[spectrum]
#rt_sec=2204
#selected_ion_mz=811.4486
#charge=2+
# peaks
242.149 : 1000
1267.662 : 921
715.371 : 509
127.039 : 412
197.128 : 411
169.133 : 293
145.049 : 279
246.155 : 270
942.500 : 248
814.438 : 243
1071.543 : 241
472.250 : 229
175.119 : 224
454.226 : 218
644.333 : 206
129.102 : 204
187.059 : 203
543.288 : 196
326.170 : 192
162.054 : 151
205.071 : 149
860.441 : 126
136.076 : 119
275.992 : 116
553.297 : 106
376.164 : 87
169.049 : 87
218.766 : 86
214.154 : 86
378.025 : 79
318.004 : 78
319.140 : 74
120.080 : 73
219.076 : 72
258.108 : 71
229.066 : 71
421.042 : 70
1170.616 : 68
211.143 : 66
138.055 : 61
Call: GAILPVEQVATAPEAR
Match confidence: very strong, 99%
Modified residues: none
Mass error: -0.5 ppm
Assignments: 175.119: y1, 246.155: y2, 472.250: y4, 543.288: y5, 644.333: y6, 715.371: y7, 814.438: y8, 942.500: y9, 1071.543: y10, 1170.616: y11, 1267.662: y12, 242.149: b3, 214.154: a3, 169.133: int(PV-28), 197.128: int(PV), 211.143: int(LP), 258.108: int(EQ), 326.170: int(PVE), 454.226: int(PVEQ), 553.297: int(PVEQV)

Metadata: The peptides result from digestion with trypsin. Acquired on Q Exactive with HCD.